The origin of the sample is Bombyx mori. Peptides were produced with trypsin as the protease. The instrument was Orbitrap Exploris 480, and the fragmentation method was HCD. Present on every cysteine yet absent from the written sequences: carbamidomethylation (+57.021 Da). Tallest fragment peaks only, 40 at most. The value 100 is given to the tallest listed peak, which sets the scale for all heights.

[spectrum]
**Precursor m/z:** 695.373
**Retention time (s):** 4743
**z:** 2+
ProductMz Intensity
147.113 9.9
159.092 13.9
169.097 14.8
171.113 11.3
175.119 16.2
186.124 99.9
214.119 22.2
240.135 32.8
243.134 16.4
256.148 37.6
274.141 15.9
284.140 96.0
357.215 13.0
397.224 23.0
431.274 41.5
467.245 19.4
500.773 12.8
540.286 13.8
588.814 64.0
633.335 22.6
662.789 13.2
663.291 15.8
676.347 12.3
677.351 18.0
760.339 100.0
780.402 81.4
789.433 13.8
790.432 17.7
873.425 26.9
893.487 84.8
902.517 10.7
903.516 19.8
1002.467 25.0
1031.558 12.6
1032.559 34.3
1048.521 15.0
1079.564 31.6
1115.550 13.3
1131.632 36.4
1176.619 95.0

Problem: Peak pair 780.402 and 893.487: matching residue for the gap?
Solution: The residue matching the gap of 113.085 is leucine or isoleucine (L/I), residue mass 113.084.

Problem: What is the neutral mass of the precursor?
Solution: Evaluating 2 × (m/z − 1.00728) gives 1388.731 Da.

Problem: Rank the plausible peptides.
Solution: {"NVPWIFSDQRK": 0.90}

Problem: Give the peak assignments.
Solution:
mz,ion
147.113,y1
431.274,y3
633.335,y5
780.402,y6
893.487,y7
1079.564,y8
540.286,y8^2
1176.619,y9
588.814,y9^2
214.119,b2
186.124,a2
284.140,internal PW
397.224,internal PWI
159.092,imm(W)
Further peaks fit a co-eluting peptide: EKVELILEQMR, charge 2, m/z 694.38; its peaks: y1 175.119, b3 357.215, y5 676.347, y6 789.433, y7 902.517, y8 1031.558